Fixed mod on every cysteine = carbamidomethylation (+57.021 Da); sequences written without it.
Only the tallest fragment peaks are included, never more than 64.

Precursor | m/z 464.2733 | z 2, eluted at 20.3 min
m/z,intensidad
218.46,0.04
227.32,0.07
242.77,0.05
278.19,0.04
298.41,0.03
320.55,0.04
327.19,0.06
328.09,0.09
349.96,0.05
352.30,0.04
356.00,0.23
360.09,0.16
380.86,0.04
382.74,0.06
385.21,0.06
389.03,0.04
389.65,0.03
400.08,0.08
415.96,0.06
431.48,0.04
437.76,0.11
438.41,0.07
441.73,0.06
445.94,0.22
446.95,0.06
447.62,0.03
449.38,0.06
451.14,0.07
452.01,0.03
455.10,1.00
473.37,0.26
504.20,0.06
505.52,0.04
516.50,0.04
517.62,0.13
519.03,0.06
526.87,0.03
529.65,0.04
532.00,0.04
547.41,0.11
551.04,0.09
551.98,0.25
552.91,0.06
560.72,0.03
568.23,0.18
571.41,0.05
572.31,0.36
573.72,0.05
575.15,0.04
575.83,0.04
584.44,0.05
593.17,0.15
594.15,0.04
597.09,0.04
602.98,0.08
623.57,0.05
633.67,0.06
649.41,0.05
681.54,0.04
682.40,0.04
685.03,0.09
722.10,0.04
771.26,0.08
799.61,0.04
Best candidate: GANIVLNAR
Reliability: 99%
Modifications: none
Precursor mass error: +2.5 ppm
Explained intensity: 22%
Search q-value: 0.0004
Protein: 3-oxoacyl-[acyl-carrier-protein] reductase (C8U37_10975, A0A2T5IKF3)
Position in protein: 29-37
Taxon: Trichococcus patagoniensis
Measured neutral mass: 926.532 Da
Fragment matches: 360.09 y3, 473.37 y4, 572.31 y5, 356.00 b4, 568.23 b6, 328.09 a4

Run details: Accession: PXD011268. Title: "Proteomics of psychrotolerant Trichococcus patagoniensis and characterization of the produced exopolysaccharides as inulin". This one is from Trichococcus patagoniensis. Proteins were subjected to digestion with trypsin. Instrument = LTQ Orbitrap; fragmentation = CID. Low-resolution MS/MS; allow 0.5 m/z on fragment masses.